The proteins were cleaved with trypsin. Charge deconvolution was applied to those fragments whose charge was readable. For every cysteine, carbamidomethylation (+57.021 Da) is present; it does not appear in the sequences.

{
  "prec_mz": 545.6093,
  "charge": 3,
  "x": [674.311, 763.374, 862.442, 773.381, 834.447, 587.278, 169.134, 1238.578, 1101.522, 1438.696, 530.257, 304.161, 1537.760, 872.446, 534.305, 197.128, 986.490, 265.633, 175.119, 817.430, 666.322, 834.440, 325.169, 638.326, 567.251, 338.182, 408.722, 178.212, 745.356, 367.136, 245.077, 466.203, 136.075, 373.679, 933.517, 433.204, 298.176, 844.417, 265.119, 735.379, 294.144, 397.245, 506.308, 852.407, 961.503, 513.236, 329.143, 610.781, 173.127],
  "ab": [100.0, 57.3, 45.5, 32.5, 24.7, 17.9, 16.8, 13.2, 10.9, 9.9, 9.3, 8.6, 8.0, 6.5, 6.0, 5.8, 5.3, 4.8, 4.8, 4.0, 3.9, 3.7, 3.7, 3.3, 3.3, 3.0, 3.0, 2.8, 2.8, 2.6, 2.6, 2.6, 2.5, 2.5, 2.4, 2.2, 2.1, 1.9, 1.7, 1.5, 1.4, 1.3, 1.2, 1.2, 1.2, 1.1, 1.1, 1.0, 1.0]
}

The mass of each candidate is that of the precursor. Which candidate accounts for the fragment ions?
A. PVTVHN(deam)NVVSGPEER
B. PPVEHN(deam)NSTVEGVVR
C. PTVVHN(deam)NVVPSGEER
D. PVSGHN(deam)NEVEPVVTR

It is A, PVTVHN(deam)NVVSGPEER. Match counts for b and y ions: 23 for A, 2 for B, 18 for C and 4 for D.

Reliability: 98%
Annotation: a(2) at 169.13 | y(1) at 175.12 | b(2) at 197.13 | y(4)^2+ at 265.63 | y(5)^2+ at 294.14 | b(3) at 298.18 | y(2) at 304.16 | b(6)^2+ at 325.17 | y(6)-NH3^2+ at 329.14 | internal-TVH at 338.18 | internal-HN(deam)N at 367.14 | b(7)-NH3^2+ at 373.68 | b(4) at 397.25 | y(3) at 433.20 | internal-VHN(deam)N at 466.20 | a(5) at 506.31 | y(4)-NH3 at 513.24 | y(4) at 530.26 | b(5) at 534.31 | y(5) at 587.28 | y(11)-H2O^2+ at 610.78 | y(6) at 674.31 | a(7) at 735.38 | b(7)-H2O at 745.36 | b(7) at 763.37 | y(7) at 773.38 | a(8) at 834.45 | b(8) at 862.44 | y(8) at 872.45 | a(9) at 933.52 | b(9) at 961.50 | y(9) at 986.49 | y(10) at 1101.52 | y(11) at 1238.58 | y(13) at 1438.70 | y(14) at 1537.76